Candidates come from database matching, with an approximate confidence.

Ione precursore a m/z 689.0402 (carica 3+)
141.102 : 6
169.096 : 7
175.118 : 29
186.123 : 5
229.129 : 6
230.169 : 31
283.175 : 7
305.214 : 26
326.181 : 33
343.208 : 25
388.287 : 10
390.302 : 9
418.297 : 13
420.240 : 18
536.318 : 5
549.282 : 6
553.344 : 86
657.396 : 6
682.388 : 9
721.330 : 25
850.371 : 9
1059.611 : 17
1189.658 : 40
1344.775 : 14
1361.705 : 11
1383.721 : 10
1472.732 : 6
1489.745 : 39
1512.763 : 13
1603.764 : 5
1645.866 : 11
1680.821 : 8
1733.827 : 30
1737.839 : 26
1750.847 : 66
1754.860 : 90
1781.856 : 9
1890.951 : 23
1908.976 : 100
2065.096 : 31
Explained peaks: 175.118 y(1), 229.129 y(2)-17, 305.214 whole tag, 326.181 y(3)-17, 343.208 y(3), 420.240 b(1), 536.318 y(5)-17, 549.282 b(2), 553.344 y(5), 682.388 y(6), 721.330 b(4), 850.371 b(5), 1344.775 y(9), 1383.721 b(7), 1512.763 b(8), 1645.866 y(12), 2065.096 p
ID: [TMTpro]-DEGDETK[TMTpro]EPLPAR, probability 0.99
PTMs: a TMTpro tag on the N-terminus and a TMTpro tag on K7
Theoretical neutral mass: 2064.0984 Da
Precursor error: +0.2 ppm
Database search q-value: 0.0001
Protein match: Sushi domain containing 5 (Susd5, G3UW60)
Location: 305-317
Taxon: Mus musculus

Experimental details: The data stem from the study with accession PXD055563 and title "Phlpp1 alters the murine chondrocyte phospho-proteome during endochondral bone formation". The sample originates from Mus musculus. Sample conditions: material: chondrocytes; extract: total protein (unenriched); fraction: 11. Protease for the digest: trypsin. The spectra were recorded on Orbitrap Fusion Lumos.